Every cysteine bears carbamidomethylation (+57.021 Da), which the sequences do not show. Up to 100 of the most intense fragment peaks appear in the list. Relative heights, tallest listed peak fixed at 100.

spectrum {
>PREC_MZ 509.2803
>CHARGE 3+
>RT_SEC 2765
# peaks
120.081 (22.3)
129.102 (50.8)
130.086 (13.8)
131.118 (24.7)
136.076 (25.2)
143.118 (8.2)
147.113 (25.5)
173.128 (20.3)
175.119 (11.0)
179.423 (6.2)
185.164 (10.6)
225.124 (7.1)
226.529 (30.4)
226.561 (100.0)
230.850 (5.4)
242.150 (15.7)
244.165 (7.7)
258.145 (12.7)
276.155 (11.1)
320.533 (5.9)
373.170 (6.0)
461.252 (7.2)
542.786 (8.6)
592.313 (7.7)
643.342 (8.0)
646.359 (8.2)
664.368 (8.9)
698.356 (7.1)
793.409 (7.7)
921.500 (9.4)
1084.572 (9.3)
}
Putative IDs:
1) LQTVYKEFAAVEK 0.99
Calculated mass: 1524.8188 Da; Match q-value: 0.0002
Fragment ions: immonium F (120.081), y1-H2O (129.102), y1-NH3 (130.086), immonium Y (136.076), y1 (147.113), b2-NH3 (225.124), b2 (242.150), y2-H2O (258.145), y2 (276.155), y8²⁺ (461.252), y9²⁺ (542.786), y10²⁺ (592.313), y6-H2O (646.359), y6 (664.368), y12-NH3²⁺ (698.356), y7 (793.409), y8 (921.500), y9 (1084.572)

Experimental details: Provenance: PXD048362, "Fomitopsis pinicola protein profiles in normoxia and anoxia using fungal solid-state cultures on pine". Organism: Fomitopsis pinicola. Digestion: trypsin. Data were collected on Orbitrap Exploris 480.